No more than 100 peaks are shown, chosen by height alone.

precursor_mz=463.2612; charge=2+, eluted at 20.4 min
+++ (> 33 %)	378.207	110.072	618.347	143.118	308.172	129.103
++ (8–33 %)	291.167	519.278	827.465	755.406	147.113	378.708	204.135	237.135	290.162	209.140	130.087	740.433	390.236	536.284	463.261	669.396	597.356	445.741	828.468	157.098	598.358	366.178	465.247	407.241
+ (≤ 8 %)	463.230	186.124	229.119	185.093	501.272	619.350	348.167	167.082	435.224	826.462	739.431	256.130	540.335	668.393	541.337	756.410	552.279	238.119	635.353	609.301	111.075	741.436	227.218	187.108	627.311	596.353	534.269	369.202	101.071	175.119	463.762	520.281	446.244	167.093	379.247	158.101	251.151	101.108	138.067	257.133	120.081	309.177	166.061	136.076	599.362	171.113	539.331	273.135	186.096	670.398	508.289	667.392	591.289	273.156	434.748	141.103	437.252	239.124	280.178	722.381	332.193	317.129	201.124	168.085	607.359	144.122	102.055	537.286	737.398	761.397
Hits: {"GIHVEVSGK": "99%"}
Modifications: none | Elemental formula: C40H68N12O13 | Calculated mass: 924.5029 Da | Precursor mass error: +5.4 ppm | Matched intensity: 74% | Protein: Electron transfer flavoprotein subunit beta (etfb, Q7ZV76) | Residues: 85-93 | Species: Danio rerio | Residues whose order the peaks leave open: none
Fragment assignments: 101.11 -> immonium K | 102.06 -> immonium E | 110.07 -> immonium H | 111.08 -> immonium H M+1 | 129.10 -> y1-H2O | 130.09 -> y1-NH3 | 143.12 -> a2 | 144.12 -> a2 M+1 | 147.11 -> y1 | 171.11 -> b2 | 186.12 -> y2-H2O | 187.11 -> y2-NH3 | 201.12 -> internal-VE-CO | 204.14 -> y2 | 209.14 -> internal-HV-CO | 229.12 -> internal-VE | 237.14 -> internal-HV | 251.15 -> internal-IH | 273.16 -> y3-H2O | 280.18 -> a3 | 290.16 -> b3-H2O | 291.17 -> y3 | 308.17 -> b3 | 309.18 -> b3 M+1 | 348.17 -> internal-HVE-H2O | 366.18 -> internal-HVE | 369.20 -> y7-H2O++ | 378.21 -> y7++ | 378.71 -> y7++ M+1 | 379.25 -> a4 | 390.24 -> y4 | 407.24 -> b4 | 434.75 -> y8++ | 463.26 -> prec++ | 463.76 -> prec++ M+1 | 465.25 -> internal-HVEV | 501.27 -> y5-H2O | 508.29 -> a5 | 519.28 -> y5 | 520.28 -> y5 M+1 | 536.28 -> b5 | 537.29 -> b5 M+1 | 607.36 -> a6 | 618.35 -> y6 | 619.35 -> y6 M+1 | 635.35 -> b6 | 722.38 -> b7 | 737.40 -> y7-H2O | 755.41 -> y7 | 756.41 -> y7 M+1 | 761.40 -> b8-H2O

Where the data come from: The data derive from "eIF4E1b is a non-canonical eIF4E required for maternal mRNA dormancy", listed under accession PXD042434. The analysed material came from Danio rerio. For digestion, trypsin was used. Fragmented using HCD.